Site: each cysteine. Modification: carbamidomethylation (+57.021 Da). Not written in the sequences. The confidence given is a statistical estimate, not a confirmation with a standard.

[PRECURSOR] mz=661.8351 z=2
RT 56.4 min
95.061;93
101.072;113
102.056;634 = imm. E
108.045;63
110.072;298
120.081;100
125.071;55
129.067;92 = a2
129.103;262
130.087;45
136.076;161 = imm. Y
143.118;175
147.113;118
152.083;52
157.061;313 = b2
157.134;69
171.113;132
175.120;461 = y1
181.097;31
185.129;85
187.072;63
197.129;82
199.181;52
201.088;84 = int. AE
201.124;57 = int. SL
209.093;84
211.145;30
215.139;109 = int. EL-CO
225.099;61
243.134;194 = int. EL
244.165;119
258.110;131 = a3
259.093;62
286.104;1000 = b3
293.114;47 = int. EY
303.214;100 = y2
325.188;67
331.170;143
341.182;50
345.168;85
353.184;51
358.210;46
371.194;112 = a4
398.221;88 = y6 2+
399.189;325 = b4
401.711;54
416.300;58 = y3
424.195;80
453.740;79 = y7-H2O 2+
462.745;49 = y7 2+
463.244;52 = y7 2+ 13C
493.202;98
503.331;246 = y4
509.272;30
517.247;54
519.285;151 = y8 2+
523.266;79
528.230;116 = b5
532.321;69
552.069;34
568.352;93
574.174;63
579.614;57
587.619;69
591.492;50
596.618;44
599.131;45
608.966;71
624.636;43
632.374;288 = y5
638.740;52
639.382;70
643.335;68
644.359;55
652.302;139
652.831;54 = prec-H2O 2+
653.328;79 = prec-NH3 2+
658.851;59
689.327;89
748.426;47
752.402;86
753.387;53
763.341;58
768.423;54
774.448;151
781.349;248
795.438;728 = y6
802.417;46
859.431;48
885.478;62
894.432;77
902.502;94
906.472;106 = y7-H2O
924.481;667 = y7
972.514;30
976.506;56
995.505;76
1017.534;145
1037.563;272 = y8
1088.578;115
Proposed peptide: [Formyl]-GAELEYESLKR (good, 85%); or another sequence or form (speculative, 15%)
Calculated monoisotopic mass: 1321.6514 Da
Error: +3.2 ppm
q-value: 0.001
Order not fixed by the main ion series: G1-A2

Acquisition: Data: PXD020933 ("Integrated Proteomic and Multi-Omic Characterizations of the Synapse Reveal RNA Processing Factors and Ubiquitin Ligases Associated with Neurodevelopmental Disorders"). Species listed for the study: Homo sapiens and Mus musculus. PSD fractionation (sucrose/Triton/deoxycholate) or antibody immunoprecipitation from cortex lysate; SDS-PAGE, gel slices trypsin-digested, peptides extracted, stage-tip desalting; nanoLC (EASY-nLC1200) on Q Exactive Plus Orbitrap. Conditions of this sample: material: cortex; genotype: wild type; treatment: immunoprecipitation with anti-CUL3; time: adult; extract: immunoprecipitate. The digestion used trypsin. Acquired with HCD fragmentation.